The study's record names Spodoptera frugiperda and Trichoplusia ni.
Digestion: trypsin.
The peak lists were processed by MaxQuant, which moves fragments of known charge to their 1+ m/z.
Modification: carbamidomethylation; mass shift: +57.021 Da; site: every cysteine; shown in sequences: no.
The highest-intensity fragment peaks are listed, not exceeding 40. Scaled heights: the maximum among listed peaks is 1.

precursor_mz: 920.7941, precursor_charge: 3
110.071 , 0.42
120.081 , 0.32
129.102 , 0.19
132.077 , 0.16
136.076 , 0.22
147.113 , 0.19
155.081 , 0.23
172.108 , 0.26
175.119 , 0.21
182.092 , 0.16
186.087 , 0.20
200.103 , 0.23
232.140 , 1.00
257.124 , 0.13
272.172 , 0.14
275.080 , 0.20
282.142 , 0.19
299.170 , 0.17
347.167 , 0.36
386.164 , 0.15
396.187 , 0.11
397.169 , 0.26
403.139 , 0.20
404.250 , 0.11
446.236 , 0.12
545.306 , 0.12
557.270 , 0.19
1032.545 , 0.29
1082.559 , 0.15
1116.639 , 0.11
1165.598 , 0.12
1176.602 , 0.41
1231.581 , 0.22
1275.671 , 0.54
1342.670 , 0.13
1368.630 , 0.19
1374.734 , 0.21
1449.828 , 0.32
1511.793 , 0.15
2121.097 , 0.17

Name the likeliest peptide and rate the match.
#1 QAVDFNIFEGQHVVGSPQYVVVN[Deamidated]GR (0.99)

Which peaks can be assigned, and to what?
110.071 H immonium, 120.081 F immonium, 136.076 Y immonium, 172.108 a2+, 175.119 y1+, 182.092 b2-H2O+, 186.087 GQ internal, 200.103 b2+, 232.140 y2+, 282.142 b3-NH3+, 299.170 b3+, 347.167 y3+, 396.187 b4-H2O+, 397.169 b4-NH3+, 446.236 y4+, 545.306 y5+, 1032.545 y9+, 1176.602 y11+, 1231.581 b11-H2O+, 1275.671 y12+, 1368.630 b12-H2O+, 1374.734 y13+, 1511.793 y14+

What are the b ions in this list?
b2 and b3.

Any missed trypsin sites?
Zero missed sites.